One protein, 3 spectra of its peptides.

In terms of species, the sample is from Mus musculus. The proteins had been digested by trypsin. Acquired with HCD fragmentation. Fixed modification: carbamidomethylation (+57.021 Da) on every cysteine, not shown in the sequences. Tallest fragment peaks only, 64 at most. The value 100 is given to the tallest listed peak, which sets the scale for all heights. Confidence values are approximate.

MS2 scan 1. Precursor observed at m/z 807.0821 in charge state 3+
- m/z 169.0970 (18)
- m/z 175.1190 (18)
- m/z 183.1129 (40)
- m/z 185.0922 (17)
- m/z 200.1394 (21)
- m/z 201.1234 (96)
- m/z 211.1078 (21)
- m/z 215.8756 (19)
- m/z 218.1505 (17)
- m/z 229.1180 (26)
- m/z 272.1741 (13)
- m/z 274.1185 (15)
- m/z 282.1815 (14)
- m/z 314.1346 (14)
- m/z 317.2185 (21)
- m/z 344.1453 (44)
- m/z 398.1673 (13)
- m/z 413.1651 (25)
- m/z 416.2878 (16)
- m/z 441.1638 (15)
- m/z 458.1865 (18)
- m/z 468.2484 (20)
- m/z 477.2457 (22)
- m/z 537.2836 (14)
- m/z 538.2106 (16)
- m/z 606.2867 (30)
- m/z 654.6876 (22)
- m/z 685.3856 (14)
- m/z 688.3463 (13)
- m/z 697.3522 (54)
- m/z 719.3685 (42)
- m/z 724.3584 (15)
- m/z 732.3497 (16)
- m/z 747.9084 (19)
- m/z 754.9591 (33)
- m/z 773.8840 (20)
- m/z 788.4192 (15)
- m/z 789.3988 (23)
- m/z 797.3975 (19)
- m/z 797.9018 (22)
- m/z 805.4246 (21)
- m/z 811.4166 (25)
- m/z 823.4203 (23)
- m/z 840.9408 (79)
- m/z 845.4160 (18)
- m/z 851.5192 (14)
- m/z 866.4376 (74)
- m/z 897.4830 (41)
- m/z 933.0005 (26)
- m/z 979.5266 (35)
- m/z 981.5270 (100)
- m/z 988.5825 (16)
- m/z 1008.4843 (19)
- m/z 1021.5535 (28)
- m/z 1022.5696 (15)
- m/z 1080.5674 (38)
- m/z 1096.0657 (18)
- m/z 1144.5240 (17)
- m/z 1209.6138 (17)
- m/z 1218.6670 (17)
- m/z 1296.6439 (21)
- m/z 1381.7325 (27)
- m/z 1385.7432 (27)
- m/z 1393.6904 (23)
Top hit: N[+0.9840]IDNPAIADIYTEHAHQVVVAK
Posterior probability: 95%
Assignments:
* 200.1394 = y2-H2O
* 201.1234 = a2
* 211.1078 = b2-H2O
* 218.1505 = y2
* 229.1180 = b2
* 282.1815 = int(PAI)
* 317.2185 = y3
* 344.1453 = b3
* 398.1673 = int(DNPA)
* 416.2878 = y4
* 441.1638 = b4-NH3
* 458.1865 = b4
* 468.2484 = int(PAIAD)
* 538.2106 = b5-NH3
* 747.9084 = y13++
* 805.4246 = y14++
* 840.9408 = y15++
* 851.5192 = y8
* 897.4830 = y16++
* 933.0005 = y17++
* 981.5270 = y18++
* 988.5825 = y9
* 1096.0657 = y20++
* 1218.6670 = y11
* 1381.7325 = y12

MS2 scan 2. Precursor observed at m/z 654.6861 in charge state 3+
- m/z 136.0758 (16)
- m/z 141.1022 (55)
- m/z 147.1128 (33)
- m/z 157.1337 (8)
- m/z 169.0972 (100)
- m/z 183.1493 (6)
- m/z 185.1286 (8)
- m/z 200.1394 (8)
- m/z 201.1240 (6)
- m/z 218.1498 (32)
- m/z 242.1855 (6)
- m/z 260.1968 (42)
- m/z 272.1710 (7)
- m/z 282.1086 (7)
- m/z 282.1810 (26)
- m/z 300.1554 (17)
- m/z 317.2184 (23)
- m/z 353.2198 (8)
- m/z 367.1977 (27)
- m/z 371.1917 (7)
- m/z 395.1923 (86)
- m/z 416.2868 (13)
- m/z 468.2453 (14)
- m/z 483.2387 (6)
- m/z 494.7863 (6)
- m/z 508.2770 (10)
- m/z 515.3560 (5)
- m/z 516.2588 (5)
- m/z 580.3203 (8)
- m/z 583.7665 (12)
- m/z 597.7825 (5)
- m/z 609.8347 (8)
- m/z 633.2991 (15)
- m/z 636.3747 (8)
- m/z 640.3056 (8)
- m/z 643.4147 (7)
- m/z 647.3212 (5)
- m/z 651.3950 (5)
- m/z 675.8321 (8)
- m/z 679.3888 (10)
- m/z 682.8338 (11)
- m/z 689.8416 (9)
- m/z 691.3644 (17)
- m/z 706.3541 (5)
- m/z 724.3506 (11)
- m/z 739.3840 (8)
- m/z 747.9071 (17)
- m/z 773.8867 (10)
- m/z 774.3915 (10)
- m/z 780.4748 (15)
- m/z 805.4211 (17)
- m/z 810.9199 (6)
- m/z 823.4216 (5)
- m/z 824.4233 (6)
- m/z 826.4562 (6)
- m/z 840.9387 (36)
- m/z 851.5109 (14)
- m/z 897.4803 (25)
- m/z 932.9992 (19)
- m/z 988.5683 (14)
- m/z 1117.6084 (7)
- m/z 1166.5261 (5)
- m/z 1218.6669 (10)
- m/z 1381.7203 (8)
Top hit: PAIADIYTEHAHQVVVAK
Posterior probability: 99%
Assignments:
* 136.0758 = imm Y
* 141.1022 = a2
* 147.1128 = y1
* 157.1337 = int(AI-CO)
* 169.0972 = b2
* 185.1286 = int(AI)
* 200.1394 = y2-H2O
* 201.1240 = y2-NH3
* 218.1498 = y2
* 282.1810 = b3
* 300.1554 = int(IAD)
* 317.2184 = y3
* 353.2198 = b4
* 371.1917 = int(AIAD)
* 416.2868 = y4
* 468.2453 = b5
* 494.7863 = y9++
* 515.3560 = y5
* 609.8347 = y11++
* 643.4147 = y6
* 691.3644 = y12++
* 724.3506 = b13++
* 747.9071 = y13++
* 773.8867 = b14++
* 774.3915 = b14++ isotope
* 780.4748 = y7
* 805.4211 = y14++
* 823.4216 = b15++
* 840.9387 = y15++
* 851.5109 = y8
* 897.4803 = y16++
* 932.9992 = y17++
* 988.5683 = y9
* 1117.6084 = y10
* 1218.6669 = y11
* 1381.7203 = y12

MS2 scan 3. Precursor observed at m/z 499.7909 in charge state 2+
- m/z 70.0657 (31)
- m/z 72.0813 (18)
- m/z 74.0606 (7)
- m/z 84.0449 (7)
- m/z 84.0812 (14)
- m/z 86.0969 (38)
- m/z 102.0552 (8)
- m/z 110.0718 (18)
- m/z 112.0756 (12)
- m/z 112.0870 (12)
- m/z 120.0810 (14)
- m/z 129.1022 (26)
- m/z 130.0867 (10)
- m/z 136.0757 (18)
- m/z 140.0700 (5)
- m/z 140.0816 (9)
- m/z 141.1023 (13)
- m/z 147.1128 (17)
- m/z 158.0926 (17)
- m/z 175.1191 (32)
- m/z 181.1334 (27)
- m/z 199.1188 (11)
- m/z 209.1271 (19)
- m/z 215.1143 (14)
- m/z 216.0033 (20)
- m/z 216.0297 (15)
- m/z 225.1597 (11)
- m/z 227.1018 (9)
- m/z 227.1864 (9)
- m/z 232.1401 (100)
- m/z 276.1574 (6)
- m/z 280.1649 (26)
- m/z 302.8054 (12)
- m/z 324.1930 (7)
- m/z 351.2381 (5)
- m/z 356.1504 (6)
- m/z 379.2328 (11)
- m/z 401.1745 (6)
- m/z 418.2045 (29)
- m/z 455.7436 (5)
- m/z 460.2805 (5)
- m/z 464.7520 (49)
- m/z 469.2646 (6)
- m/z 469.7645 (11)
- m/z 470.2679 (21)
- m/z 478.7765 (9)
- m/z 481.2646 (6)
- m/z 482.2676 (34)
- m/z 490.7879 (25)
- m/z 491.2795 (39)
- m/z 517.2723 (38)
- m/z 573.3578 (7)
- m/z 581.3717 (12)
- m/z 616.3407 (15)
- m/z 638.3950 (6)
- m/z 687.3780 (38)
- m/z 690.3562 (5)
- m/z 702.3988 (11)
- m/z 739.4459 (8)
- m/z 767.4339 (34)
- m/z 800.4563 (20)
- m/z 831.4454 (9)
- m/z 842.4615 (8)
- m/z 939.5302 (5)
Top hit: [+42.0106]-RIAVVGEGR
Posterior probability: 90%
Assignments:
* 72.0813 = imm V
* 84.0449 = imm E-H2O
* 86.0969 = imm L/I
* 102.0552 = imm E
* 112.0870 = imm R-NH3
* 158.0926 = y1-NH3
* 175.1191 = y1
* 199.1188 = b1
* 215.1143 = y2-NH3
* 232.1401 = y2
* 401.1745 = y4-NH3
* 418.2045 = y4
* 490.7879 = precursor-H2O++
* 491.2795 = precursor-NH3++
* 517.2723 = y5
* 581.3717 = b5
* 616.3407 = y6
* 638.3950 = b6
* 687.3780 = y7
* 739.4459 = a7
* 767.4339 = b7
* 800.4563 = y8

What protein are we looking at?
WD repeat-containing protein 1 (Wdr1, O88342).

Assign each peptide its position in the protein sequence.
NIDNPAIADIYTEHAHQVVVAK (44-65), PAIADIYTEHAHQVVVAK (48-65), RIAVVGEGR (116-124).

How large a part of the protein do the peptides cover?
They account for 31 of the protein's 606 residues (5%).